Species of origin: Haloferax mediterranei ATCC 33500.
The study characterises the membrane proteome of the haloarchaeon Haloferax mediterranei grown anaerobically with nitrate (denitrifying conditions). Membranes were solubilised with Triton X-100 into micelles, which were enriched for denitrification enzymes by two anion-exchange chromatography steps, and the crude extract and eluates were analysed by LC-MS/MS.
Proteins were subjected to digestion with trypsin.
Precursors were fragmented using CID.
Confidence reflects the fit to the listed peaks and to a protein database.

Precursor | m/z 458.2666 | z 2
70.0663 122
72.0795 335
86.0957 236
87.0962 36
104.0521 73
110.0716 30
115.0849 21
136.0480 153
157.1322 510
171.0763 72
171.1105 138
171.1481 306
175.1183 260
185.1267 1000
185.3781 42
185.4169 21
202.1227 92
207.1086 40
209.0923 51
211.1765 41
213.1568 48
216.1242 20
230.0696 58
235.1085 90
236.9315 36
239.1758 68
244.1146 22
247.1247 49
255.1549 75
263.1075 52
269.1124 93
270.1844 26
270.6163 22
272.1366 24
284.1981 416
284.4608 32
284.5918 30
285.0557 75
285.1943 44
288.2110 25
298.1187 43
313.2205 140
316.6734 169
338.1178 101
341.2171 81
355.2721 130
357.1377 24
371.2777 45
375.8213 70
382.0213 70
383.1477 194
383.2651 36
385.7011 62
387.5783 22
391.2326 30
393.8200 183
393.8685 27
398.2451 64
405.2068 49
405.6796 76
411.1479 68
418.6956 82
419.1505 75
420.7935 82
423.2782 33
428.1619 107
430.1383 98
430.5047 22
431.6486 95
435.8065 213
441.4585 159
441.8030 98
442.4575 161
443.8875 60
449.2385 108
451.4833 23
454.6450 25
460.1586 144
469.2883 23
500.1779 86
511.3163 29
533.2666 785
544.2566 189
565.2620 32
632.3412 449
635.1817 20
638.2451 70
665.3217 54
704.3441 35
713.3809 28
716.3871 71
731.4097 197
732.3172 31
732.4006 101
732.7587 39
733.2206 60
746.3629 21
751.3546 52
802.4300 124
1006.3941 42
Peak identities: 185.1267 is b2, 533.2666 is y5, 157.1322 is a2, 632.3412 is y6, 284.1981 is b3, 72.0795 is V immonium, 175.1183 is y1, 86.0957 is L/I immonium, 731.4097 is y7, 316.6734 is y6++, 171.1105 is internal AV, 355.2721 is a4, 802.4300 is y8, 405.2068 is y3, 383.2651 is b4, 511.3163 is b6, 713.3809 is y7-H2O
Putative IDs:
- IAVVGATER (prob. 0.99)
Formula: C39H70N12O13 | Error: +0.1 ppm | Explained intensity: 46% | Backbone bonds with an ion: 6 of 8 | Protein match: acetate--CoA ligase (ADP-forming) (HFX_0998, I3R3A6) | Residues: 13-21 | Species: Haloferax mediterranei | Neutral mass: 914.519 Da